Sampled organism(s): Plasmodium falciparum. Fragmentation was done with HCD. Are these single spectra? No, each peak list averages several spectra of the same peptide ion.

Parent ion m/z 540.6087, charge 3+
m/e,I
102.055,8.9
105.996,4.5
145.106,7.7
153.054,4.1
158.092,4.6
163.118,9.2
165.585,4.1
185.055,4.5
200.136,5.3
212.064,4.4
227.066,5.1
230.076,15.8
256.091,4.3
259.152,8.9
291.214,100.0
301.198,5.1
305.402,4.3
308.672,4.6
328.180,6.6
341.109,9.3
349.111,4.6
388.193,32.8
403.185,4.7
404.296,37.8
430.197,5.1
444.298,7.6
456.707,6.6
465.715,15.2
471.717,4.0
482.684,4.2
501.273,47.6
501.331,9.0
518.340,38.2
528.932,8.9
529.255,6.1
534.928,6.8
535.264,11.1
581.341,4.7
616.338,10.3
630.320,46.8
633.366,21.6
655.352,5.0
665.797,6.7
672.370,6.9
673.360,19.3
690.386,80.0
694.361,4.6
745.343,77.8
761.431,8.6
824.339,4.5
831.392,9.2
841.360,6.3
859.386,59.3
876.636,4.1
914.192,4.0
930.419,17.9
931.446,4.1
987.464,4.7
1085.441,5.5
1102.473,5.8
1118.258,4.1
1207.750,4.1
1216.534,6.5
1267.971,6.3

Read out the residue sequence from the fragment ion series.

Converting the precursor at m/z 540.6087 (3+) to neutral mass gives 1618.804 Da.

y-ion series, C-terminus onward, starting at 19.018 (water plus a proton):
y1 291.214: +272.196 = K(+144.10)
y2 404.296: +113.082 = L/I
y3 518.340: +114.044 = N
y4 633.366: +115.026 = D
y5 690.386: +57.020 = G
y6 761.431: +71.045 = A
Spacing between the final y ion and MH+: 858.38 = unidentified residues

b-ion ladder, read starting at the N-terminus, from a single proton (1.007):
b1 259.152: +258.145 = N with the terminal +144.10
b2 388.193: +129.041 = E
b3 501.273: +113.080 = L/I
b4 630.320: +129.047 = E
b5 745.343: +115.023 = D
b6 859.386: +114.043 = N
b7 930.419: +71.033 = A
b9 1102.473: +172.054 = a gap that may be D + G (this step gives no order)
From the last b ion to the whole peptide (MH+ - H2O): 499.33 = unidentified residues

Answer: the peptide is (+144.10)-NEIEDNAGDNIK(+144.10), with calculated mass 1618.804 Da. Caveat: nothing in these steps tells L from I.

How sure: very strong
Ion assignments:
y1: 291.214
y2: 404.296
y3: 518.340
y4: 633.366
y5: 690.386
y6: 761.431
b1: 259.152
b2: 388.193
b3: 501.273
b4: 630.320
b5: 745.343
b6: 859.386
b7: 930.419
b9: 1102.473
y4-NH3: 616.338
y4-NH3^2+: 308.672
y5-H2O: 672.370
y5-NH3: 673.360
b9-NH3: 1085.441
a6: 831.392
prec-NH3^3+: 534.928
int(DN): 230.076
imm. E: 102.055
whole tag: 145.106
prec-NH3^3+ 13C: 535.264